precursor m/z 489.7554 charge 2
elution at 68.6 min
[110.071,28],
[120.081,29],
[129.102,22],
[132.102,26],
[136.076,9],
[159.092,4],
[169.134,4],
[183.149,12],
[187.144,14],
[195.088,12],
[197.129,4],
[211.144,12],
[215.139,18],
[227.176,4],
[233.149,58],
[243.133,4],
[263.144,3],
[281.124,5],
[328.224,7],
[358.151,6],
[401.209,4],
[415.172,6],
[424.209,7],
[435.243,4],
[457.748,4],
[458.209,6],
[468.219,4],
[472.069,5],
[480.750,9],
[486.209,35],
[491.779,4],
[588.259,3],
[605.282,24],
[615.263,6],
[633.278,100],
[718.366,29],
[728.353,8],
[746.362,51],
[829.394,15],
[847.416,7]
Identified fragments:
mz,ion
132.10,y1+
233.15,y2+
195.09,b2+
358.15,b3+
415.17,b4+
486.21,b5+
633.28,b6+
746.36,b7+
847.42,b8+
424.21,b8++
215.14,y2-H2O+
328.22,y3-H2O+
615.26,b6-H2O+
728.35,b7-H2O+
829.39,b8-H2O+
605.28,a6+
718.37,a7+
480.75,precursor-H2O++
110.07,Imm-H
120.08,Imm-F
136.08,Imm-Y
Likeliest peptide: HGYGAFLTL
Assignment confidence: almost certain
Next best: none in contention
Mods: none; Molecular formula: C47H67N11O12; Precursor mass error: -0.8 ppm; Matched intensity: 80%; Cleavages seen: 7 of 8; Observed mass: 977.496 Da

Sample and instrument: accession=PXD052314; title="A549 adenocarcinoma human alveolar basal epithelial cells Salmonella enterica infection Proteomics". The study's record names Escherichia coli and Homo sapiens. Sample conditions: strain: A549; material: cells. Note that the peptides were measured with no protease digestion. The spectra come from Orbitrap Exploris 480, and fragmentation was by HCD.